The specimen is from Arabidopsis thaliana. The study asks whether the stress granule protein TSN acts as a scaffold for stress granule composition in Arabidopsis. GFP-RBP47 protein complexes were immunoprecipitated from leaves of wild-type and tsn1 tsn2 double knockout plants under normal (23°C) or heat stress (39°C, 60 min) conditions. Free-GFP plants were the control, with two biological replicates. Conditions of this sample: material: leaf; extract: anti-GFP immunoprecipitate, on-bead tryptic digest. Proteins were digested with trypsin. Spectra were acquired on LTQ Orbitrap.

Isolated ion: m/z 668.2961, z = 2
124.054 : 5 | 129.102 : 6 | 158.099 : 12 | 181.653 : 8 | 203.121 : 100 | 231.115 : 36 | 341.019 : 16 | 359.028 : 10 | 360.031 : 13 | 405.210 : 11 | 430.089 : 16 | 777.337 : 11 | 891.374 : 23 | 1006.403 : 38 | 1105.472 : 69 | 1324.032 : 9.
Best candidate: MVVDNDEQGSNK, 90%
Modified residues: none
Calculated monoisotopic mass: 1334.5772 Da
Error: +0.3 ppm
Matched intensity: 76%
Measured neutral mass: 1334.578 Da
What each peak is: y(4)+ at 405.210, y(7)+ +DEQ at 777.337, y(8)+ +N at 891.374, y(9)+ +D at 1006.403, y(10)+ +V at 1105.472, b(2)+ +MV at 231.115, y(1)-H2O+ at 129.102, a(2)+ at 203.121